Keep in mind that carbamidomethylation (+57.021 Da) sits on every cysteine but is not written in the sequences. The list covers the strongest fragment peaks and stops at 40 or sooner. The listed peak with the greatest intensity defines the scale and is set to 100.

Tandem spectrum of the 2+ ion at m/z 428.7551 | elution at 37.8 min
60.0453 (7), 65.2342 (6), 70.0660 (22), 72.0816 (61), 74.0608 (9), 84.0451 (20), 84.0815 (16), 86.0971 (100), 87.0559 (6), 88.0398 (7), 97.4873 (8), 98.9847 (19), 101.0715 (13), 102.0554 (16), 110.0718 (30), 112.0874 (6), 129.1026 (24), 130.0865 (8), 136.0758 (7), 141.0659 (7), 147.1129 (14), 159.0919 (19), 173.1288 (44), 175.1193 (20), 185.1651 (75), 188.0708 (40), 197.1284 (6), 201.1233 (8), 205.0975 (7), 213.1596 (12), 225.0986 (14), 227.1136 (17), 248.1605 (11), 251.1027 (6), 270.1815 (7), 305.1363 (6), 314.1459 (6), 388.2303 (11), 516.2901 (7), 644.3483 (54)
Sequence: LVGAQGVGR
Reliability: 98%
PTMs: none
Molecular formula: C36H65N13O11
Monoisotopic mass: 855.4926 Da
Matched intensity: 51%
Bonds covered: 5 of 8
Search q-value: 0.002
Measured neutral mass: 855.496 Da
Cleavage: one end was not made by the enzyme
Order not fixed by the main ion series: L1-V2, G6-G8
Annotation: 175.1193 is y(1); 388.2303 is y(4); 516.2901 is y(5); 644.3483 is y(7); 213.1596 is b(2); 270.1815 is b(3); 185.1651 is a(2); 314.1459 is internal GAQG; 72.0816 is imm V; 84.0451 is imm Q-NH3; 86.0971 is imm L/I; 101.0715 is imm Q; 112.0874 is imm R-NH3

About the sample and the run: Sample conditions: organism: Montipora capitata; material: coral tissue and skeletal matrix. Proteolytic enzyme: trypsin. Fragmentation was carried out by HCD, with Q Exactive as the instrument.